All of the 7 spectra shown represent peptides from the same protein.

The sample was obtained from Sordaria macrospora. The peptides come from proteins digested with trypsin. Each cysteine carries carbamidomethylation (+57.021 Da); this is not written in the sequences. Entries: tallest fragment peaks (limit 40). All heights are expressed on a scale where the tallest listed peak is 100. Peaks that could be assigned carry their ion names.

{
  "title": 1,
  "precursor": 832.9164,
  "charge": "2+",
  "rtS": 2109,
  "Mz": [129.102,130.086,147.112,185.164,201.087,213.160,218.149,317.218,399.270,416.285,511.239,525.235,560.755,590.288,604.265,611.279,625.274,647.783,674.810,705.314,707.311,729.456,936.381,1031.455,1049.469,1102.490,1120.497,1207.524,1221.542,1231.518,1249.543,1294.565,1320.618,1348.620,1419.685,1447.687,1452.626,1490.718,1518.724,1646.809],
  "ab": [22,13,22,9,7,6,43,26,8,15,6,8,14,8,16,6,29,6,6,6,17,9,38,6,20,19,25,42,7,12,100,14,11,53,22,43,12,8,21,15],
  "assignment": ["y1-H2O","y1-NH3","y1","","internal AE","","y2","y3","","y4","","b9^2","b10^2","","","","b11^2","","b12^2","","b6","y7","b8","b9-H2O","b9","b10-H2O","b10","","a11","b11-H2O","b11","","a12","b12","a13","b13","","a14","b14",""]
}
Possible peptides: {"GTNRYDNDLAEVVAK": "very high"}

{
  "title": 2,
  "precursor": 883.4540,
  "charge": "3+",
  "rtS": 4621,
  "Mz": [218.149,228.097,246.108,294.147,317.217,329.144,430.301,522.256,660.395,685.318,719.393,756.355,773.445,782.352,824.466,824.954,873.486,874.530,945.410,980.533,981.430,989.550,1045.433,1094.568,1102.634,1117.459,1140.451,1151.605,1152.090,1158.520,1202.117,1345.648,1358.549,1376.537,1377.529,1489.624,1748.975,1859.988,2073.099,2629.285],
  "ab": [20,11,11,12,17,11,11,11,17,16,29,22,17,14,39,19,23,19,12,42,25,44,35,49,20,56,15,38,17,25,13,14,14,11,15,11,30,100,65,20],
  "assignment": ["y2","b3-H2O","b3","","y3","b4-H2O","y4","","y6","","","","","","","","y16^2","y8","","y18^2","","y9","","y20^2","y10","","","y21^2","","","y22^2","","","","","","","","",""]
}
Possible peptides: {"TGSTNNNVDTVRDTAIDTLTEIVAK": "very high"}

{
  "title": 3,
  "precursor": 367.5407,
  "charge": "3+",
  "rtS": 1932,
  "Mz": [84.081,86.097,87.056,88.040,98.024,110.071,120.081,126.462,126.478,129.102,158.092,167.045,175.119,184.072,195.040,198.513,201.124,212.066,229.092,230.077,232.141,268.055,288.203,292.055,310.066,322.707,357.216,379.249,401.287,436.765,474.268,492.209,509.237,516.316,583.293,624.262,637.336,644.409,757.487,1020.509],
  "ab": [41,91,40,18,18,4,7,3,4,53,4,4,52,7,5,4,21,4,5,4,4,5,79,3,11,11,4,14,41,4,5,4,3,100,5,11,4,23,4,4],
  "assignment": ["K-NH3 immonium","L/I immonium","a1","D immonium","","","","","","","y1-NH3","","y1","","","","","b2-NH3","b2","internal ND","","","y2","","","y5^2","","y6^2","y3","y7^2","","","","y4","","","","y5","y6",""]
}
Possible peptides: {"NNDLKDLIR": "very high"}

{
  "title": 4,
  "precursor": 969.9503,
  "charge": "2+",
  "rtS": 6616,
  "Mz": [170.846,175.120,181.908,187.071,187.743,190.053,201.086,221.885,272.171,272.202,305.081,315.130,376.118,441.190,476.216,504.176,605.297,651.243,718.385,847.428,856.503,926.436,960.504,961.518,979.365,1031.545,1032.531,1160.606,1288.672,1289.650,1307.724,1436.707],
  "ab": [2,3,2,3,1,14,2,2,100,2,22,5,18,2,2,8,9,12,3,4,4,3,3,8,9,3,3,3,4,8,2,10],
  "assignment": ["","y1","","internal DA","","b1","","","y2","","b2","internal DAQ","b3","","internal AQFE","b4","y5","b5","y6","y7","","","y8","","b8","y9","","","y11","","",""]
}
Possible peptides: {"(+42.01)-M(+15.99)DAQFEQAIEIAFDPR": "very high"}

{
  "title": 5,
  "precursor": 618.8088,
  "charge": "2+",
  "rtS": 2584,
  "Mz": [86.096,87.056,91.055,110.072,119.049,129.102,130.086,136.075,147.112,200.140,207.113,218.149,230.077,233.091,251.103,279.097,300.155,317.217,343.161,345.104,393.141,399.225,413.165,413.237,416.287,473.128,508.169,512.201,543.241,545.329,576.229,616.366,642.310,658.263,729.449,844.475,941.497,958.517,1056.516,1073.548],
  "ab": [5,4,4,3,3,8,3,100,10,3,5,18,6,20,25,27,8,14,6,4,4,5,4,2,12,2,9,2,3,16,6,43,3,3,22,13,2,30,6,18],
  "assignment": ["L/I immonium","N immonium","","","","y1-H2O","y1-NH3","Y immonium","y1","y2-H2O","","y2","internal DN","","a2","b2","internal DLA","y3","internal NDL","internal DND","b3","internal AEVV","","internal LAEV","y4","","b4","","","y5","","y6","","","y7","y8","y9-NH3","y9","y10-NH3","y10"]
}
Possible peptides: {"YDNDLAEVVAK": "very high"}

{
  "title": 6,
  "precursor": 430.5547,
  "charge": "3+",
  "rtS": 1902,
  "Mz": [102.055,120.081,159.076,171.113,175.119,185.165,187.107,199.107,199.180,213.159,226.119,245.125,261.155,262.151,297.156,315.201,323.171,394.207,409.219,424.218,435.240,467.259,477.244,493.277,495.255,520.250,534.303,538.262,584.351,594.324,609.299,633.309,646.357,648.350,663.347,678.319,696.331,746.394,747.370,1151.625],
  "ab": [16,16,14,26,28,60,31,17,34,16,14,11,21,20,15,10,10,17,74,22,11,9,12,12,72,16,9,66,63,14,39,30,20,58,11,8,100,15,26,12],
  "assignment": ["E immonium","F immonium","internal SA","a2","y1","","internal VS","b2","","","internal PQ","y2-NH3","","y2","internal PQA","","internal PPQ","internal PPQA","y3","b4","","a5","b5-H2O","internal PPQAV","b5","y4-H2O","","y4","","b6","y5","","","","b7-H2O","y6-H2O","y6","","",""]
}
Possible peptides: {"TPPQAVSAEFSR": "very high"}

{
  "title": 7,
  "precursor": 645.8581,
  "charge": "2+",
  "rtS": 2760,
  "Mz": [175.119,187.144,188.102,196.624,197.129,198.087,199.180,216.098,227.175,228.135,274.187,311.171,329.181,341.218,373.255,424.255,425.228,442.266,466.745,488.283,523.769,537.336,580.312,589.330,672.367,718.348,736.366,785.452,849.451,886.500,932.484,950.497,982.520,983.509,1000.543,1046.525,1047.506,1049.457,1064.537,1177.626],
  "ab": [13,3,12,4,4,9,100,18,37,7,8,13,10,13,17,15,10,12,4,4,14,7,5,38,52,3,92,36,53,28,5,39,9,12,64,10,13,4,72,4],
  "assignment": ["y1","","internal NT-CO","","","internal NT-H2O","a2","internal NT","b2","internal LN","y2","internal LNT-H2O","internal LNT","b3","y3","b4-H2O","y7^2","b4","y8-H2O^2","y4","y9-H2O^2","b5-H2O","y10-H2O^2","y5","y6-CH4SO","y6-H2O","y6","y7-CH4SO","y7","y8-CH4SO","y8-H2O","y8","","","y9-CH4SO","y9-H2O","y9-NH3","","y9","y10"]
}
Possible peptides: {"LLNTIM(+15.99)TDVVR": "very high"}

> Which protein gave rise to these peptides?
Exportin-T (SMACR_02296, A0A8S8ZLK7).

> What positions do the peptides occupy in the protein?
MDAQFEQAIEIAFDPR (1-16), NNDLKDLIR (180-188), TGSTNNNVDTVRDTAIDTLTEIVAK (249-273), GTNRYDNDLAEVVAK (307-321), YDNDLAEVVAK (311-321), LLNTIMTDVVR (322-332), TPPQAVSAEFSR (719-730).

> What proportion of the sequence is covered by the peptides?
Residue count: 88 covered of 1026 total (9%).